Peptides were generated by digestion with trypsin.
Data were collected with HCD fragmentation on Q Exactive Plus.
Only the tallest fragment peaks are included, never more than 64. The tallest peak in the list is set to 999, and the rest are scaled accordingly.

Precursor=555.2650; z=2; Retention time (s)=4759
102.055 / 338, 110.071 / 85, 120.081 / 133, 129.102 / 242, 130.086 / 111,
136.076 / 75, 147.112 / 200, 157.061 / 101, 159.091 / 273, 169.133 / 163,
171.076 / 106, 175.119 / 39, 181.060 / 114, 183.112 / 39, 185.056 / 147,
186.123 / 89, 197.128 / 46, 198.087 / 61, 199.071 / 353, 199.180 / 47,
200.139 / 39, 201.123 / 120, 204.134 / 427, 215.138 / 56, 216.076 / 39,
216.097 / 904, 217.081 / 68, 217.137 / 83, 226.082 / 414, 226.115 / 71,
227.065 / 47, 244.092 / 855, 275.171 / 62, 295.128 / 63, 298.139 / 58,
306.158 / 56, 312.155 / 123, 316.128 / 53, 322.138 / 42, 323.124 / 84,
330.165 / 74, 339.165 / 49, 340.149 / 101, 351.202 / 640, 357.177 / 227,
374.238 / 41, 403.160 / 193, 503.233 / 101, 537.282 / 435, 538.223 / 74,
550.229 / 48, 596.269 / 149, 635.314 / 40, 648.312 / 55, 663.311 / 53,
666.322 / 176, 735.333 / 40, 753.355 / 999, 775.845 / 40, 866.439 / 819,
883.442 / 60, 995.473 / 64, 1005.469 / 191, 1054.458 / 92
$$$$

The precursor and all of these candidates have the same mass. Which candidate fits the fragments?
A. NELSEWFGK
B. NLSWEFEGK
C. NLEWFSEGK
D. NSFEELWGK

Choice A (NELSEWFGK).

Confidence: almost certain, 99%
Peaks accounted for: 102.055 immonium E; 120.081 immonium F; 129.102 y1-H2O+; 130.086 y1-NH3+; 147.112 y1+; 159.091 immonium W; 183.112 LS-H2O internal; 186.123 y2-H2O+; 199.071 SE-H2O internal; 201.123 LS internal; 204.134 y2+; 216.097 a2+; 217.081 SE internal; 226.082 b2-H2O+; 227.065 b2-NH3+; 244.092 b2+; 312.155 ELS-H2O internal; 316.128 EW internal; 330.165 ELS internal; 339.165 b3-H2O+; 340.149 b3-NH3+; 351.202 y3+; 357.177 b3+; 403.160 SEW internal; 537.282 y4+; 550.229 SEWF internal; 648.312 y5-H2O+; 666.322 y5+; 753.355 y6+; 866.439 y7+; 995.473 y8+